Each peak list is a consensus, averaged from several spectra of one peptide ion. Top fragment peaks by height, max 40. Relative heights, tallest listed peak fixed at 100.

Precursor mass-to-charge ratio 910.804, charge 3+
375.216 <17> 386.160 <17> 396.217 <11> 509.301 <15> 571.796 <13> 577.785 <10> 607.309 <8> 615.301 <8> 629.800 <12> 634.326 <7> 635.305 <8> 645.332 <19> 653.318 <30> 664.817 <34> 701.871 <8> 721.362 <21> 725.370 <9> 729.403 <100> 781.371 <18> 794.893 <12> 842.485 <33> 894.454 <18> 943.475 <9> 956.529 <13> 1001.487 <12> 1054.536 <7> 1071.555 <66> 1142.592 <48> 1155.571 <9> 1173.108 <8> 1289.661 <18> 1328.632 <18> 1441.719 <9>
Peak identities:
375.216: y3+
729.403: y7+
842.485: y8+
956.529: y9+
1071.555: y10+
1142.592: y11+
571.796: y11++
1289.661: y12+
645.332: y12++
701.871: y13++
1173.108: y22++
386.160: b4+
653.318: b7+
781.371: b8+
894.454: b9+
1328.632: b13+
1441.719: b14+
1054.536: y10-NH3+
635.305: b7-H2O+
396.217: int. PGLQ
509.301: int. PGLQI
607.309: int. PNPGLQ
ID: SSPNPGLQITDFALFAN[+0.9840]NLPSAVVEK
Assignment confidence: probable, 85%
Lower-ranked matches: something else (unlikely, 15%)
PTMs: deamidation on N17 | Chemical formula: C123H192N30O40 | Theoretical neutral mass: 2729.3912 Da | Explained intensity: 78% | Backbone bonds with an ion: 12 of 25 | Stretches of unproven order: S1-N4, P5-L7, T10-A13, P20-V23, V24-K26

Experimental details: Organism of origin: Zea mays. For these spectra the fragmentation method was CID.